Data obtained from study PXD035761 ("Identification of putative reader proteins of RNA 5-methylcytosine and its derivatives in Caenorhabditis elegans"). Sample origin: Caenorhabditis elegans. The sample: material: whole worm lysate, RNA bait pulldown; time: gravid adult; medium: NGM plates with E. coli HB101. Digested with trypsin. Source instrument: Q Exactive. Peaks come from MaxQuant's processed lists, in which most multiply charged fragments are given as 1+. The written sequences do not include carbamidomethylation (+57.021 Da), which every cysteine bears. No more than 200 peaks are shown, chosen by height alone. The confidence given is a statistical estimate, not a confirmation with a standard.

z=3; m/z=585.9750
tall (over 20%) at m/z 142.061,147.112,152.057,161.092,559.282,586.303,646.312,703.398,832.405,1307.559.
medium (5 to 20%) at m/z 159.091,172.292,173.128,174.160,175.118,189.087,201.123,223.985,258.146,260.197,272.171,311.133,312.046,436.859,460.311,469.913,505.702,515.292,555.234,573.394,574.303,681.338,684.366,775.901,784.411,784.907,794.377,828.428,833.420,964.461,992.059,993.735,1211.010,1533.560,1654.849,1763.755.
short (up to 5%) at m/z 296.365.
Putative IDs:
1. TSDEHDKEQLILSLK, high, 90%
PTMs: none | Precursor mass error: -1.1 ppm | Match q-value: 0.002 | Protein: Nuclear anchorage protein 1 (anc-1, Q9N4M4) | Species: Caenorhabditis elegans
Assignments: 147.112 y1; 260.197 y2; 460.311 y4; 573.394 y5; 784.411 y13^2; 1654.849 y14; 189.087 b2; 775.901 y13-NH3^2; 161.092 a2; 784.907 y13^2 M+1